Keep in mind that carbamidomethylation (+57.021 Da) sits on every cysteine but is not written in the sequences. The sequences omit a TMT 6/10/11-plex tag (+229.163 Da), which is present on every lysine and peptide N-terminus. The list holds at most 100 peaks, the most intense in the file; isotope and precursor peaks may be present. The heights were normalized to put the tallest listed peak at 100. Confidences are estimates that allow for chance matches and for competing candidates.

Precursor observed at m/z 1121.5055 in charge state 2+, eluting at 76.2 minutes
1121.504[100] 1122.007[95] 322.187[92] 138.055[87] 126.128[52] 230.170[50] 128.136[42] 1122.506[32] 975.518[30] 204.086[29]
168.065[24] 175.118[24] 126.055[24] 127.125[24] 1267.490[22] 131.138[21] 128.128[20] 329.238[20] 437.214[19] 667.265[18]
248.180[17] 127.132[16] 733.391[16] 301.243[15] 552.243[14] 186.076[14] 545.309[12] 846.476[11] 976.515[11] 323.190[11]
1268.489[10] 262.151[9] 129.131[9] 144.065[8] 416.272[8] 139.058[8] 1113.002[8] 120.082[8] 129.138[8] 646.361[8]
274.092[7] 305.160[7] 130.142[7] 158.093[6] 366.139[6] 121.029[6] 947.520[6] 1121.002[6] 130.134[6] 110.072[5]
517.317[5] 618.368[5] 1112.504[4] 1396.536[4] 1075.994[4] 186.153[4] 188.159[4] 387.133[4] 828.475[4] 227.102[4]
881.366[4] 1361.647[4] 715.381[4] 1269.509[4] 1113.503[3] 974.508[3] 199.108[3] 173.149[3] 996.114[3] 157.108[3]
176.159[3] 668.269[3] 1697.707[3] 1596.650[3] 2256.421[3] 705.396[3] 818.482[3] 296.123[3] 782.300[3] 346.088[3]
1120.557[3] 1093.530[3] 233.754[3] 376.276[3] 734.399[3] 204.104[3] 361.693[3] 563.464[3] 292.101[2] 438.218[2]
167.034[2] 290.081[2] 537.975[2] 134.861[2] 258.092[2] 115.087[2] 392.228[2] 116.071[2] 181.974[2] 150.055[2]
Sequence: VSETSLEPCEVDDDDFR (very high, 99%)
Precursor error: +0.8 ppm
Matched intensity: 74%
Backbone bonds with an ion: 14 of 16
Source protein: Monocyte differentiation antigen CD14 (CD14, A0A8C0RD82)
Observed mass: 2240.996 Da
Termini: one end was not made by the enzyme
Residues the ladder does not order: P8-E10
Marked peaks: immonium F = 120.082, tag reporter = 126.128, tag reporter = 127.125, tag reporter = 127.132, tag reporter = 128.128, tag reporter = 128.136, tag reporter = 129.131, tag reporter = 129.138, tag reporter = 130.134, tag reporter = 130.142, tag reporter = 131.138, y1-H2O = 157.108, y1-NH3 = 158.093, y1 = 175.118, int. EP-CO = 199.108, int. EP = 227.102, whole tag = 230.170, int. PC = 258.092, int. CE = 290.081, a1 = 301.243, y2-NH3 = 305.160, y2 = 322.187, y2 iso1 = 323.190, b1 = 329.238, int. DDD = 346.088, int. EPC = 387.133, b2 = 416.272, y3 = 437.214, y3 iso1 = 438.218, a3 = 517.317, b3 = 545.309, y4 = 552.243, a4 = 618.368, b4 = 646.361, y5 = 667.265, y5 iso1 = 668.269, a5 = 705.396, b5-H2O = 715.381, b5 = 733.391, b5 iso1 = 734.399, y6 = 782.300, a6 = 818.482, b6-H2O = 828.475, b6 = 846.476, y7 = 881.366, a7 = 947.520, b7 = 975.518, b7 iso1 = 976.515, p-H2O(2+) = 1112.504, p-NH3(2+) = 1113.002, p-NH3(2+) iso1 = 1113.503, p(2+) = 1121.504, p(2+) iso1 = 1122.007, p(2+) iso2 = 1122.506, y10 = 1267.490, y10 iso1 = 1268.489, b10 = 1361.647, y11 = 1396.536, y13 = 1596.650, y14 = 1697.707

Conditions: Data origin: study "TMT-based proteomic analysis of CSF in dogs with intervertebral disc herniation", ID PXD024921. The specimen is from Canis lupus familiaris. Sample details: material: cerebrospinal fluid; multiplexed groups: intervertebral disc herniation and healthy control, with pooled internal standard. The proteins were cleaved with trypsin. The instrument in this experiment was Q Exactive Plus.